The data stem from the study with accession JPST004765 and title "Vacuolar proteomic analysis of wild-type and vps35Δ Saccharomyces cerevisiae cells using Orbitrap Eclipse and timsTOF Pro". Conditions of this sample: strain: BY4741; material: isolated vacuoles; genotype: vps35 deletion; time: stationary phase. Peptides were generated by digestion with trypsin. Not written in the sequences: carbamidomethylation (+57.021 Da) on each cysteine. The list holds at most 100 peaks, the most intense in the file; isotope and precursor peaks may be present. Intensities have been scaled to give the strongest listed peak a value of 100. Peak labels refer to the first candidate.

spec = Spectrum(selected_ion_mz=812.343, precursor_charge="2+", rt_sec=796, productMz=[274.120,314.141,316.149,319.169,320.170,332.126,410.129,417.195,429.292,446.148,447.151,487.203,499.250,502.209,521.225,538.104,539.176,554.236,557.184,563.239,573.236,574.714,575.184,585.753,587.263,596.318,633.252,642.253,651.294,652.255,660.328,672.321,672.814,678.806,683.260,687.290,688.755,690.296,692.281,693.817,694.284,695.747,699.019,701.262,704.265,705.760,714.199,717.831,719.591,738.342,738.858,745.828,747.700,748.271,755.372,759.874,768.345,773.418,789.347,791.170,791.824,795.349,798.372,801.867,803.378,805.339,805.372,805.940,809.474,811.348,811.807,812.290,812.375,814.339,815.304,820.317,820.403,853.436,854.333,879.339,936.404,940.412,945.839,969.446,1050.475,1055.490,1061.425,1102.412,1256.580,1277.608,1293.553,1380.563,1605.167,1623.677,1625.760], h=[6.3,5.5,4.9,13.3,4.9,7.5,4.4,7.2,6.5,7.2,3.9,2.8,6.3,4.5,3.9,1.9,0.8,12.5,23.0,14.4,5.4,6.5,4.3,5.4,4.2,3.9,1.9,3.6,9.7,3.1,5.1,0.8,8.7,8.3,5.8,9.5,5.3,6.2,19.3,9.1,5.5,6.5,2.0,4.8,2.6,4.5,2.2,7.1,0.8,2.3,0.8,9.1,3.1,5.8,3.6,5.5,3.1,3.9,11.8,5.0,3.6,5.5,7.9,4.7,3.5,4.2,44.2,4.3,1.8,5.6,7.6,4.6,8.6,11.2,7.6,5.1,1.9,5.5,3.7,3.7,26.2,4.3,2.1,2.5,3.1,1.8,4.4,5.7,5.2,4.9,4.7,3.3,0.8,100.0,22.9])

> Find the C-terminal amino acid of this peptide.
R, arginine.

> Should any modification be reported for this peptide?
No, nothing to report.

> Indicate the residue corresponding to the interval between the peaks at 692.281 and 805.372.
The difference is 113.091, which corresponds to leucine or isoleucine (L/I), residue mass 113.084.

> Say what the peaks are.
1623.677 is precursor; 805.372 is y7; 936.404 is y8; 557.184 is b6-H2O; 692.281 is y6; 563.239 is y5; 319.169 is y3; 446.148 is b5; 320.170 is y3 M+1; 1293.553 is y11; 1061.425 is b10; 575.184 is b6; 447.151 is b5 M+1; 1380.563 is y12; 487.203 is internal LEDE

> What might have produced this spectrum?
EGGSDEIMLEDESGR (prob. 99%)

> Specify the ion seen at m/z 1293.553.
m/z: 1293.553 | Ion: y11 | Description: the last 11 residues (DEIMLEDESGR), charge 1+

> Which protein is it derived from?
DNA polymerase delta small subunit (POL31, P46957), residues 140 to 154.

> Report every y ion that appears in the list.
y3, y5, y6, y7, y8, y11 and y12.